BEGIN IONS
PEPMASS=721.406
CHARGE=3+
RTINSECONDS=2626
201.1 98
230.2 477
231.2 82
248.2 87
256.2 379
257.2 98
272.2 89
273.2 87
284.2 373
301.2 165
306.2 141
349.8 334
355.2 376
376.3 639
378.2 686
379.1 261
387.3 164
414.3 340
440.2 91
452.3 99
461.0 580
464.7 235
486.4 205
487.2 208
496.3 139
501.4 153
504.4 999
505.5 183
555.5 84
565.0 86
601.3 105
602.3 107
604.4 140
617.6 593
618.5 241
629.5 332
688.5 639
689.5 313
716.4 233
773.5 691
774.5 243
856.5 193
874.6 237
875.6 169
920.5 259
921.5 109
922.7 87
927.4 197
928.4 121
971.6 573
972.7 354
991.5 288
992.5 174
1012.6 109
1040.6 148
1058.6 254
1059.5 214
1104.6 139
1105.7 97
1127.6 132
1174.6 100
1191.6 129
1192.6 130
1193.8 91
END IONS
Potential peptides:
1. (tmt)-AISQSGM(ox)ALSPWAIQK(tmt) | 0.99
Calculated mass: 2161.1971 Da
Share of listed intensity explained: 57%
Cleavages seen: 14 of 15
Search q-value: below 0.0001
Taxon: Mus musculus
Neutral mass: 2161.196 Da
Residues the ladder does not order: G6-M7
Assigned peaks:
mz,ion
301.2,b1
376.3,y1
414.3,b2
486.4,y2-H2O or y6^2+
496.3,b8^2+
501.4,b3
504.4,y2
505.5,y2 isotope
617.6,y3
618.5,y3 isotope
629.5,b4
688.5,y4
689.5,y4 isotope
716.4,b5
773.5,b6 or b13^2+
874.6,y5
875.6,y5 isotope
920.5,b7
921.5,b7 isotope
971.6,y6
972.7,y6 isotope
991.5,b8
992.5,b8 isotope
1040.6,y7-H2O
1058.6,y7
1059.5,y7 isotope
1104.6,b9
1105.7,b9 isotope
1191.6,b10

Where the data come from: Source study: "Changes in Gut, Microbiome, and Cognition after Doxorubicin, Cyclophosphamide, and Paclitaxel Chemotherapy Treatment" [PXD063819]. The sample analysed here came from Mus musculus. Mice were treated with chemotherapy (doxorubicin, cyclophosphamide and paclitaxel) to relate intestinal inflammation, gut microbiome changes and cognitive changes. Proteins were quantified in one TMT multiplex combining treated and control samples, split into basic-pH super-fractions. For digestion, trypsin was used. Spectra from Orbitrap Eclipse. Fragment tolerance: 0.5 m/z.